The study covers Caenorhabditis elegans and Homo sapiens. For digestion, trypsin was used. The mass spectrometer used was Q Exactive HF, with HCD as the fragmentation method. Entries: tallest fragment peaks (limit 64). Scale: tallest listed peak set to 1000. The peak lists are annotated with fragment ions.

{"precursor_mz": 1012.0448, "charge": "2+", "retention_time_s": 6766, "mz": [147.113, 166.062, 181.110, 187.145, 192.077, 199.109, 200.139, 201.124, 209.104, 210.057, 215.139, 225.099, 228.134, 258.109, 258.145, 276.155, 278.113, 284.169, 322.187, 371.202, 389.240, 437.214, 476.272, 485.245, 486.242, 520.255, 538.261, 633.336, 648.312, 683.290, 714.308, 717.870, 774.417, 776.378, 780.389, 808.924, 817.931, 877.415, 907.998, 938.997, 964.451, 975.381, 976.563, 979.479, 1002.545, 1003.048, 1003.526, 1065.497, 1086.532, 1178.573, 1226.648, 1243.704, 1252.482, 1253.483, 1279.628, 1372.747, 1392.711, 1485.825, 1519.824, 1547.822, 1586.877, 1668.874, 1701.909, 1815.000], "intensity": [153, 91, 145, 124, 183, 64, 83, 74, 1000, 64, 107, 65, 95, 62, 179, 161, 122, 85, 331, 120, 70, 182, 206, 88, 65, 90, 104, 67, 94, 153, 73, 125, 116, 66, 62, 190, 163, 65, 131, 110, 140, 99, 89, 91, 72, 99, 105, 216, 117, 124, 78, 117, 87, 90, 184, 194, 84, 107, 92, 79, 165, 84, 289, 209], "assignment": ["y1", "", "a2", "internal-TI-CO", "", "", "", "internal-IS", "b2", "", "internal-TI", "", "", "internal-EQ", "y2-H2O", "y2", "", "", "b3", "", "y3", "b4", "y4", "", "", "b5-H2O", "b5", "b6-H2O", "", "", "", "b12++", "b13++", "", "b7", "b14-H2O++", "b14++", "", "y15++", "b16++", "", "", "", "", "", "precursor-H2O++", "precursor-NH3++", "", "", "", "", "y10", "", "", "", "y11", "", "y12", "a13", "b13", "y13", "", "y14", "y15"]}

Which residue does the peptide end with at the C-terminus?
K, that is, lysine.

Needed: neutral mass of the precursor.
By the relation M = (m/z − 1.00728) × 2, M is 2022.075 Da.

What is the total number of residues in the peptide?
It contains 17 residues.

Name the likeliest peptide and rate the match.
- AHLDTIEQLREQISIEK (99%)

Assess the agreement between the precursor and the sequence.
That is an error of +0.2 ppm, since the calculated m/z is 1012.0446.

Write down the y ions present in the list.
y1, y2, y3, y4, y10, y11, y12, y13, y14 and y15.